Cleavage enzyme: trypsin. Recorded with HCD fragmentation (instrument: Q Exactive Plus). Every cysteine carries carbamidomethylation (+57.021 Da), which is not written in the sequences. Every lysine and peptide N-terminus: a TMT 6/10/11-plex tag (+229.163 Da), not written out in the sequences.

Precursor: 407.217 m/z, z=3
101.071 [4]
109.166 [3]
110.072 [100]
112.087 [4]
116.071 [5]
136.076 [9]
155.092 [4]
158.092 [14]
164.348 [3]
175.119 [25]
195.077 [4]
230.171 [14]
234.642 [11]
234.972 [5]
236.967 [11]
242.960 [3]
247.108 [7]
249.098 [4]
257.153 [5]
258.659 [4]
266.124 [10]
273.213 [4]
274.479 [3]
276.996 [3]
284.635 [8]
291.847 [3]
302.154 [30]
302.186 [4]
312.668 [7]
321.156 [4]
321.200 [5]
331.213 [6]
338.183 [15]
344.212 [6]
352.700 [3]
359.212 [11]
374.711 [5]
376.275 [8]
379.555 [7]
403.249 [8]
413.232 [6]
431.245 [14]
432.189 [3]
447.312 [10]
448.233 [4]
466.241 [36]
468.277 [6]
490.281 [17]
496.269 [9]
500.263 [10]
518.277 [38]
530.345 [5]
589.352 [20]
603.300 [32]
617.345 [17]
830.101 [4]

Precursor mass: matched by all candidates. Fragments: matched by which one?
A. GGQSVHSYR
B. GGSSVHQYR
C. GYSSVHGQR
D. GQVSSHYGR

Choice B (GGSSVHQYR). b and y ions matched: 3 for A, 9 for B, 1 for C and 2 for D.

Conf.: very high, 99%
Fragment annotation: imm H (110.072) | b4 (518.277) | y3 (466.241) | y4 (603.300) | y4++ (302.154) | y1 (175.119) | a5 (589.352) | a4 (490.281) | b5 (617.345) | y2 (338.183) | cleaved tag (230.171) | y1-NH3 (158.092) | b3 (431.245) | b4-H2O (500.263) | HQ internal (266.124) | imm Y (136.076) | a3 (403.249) | b2 (344.212) | b3-H2O (413.232) | imm Q (101.071) | imm R-NH3 (112.087) | y3-H2O (448.233) | y2-NH3 (321.156)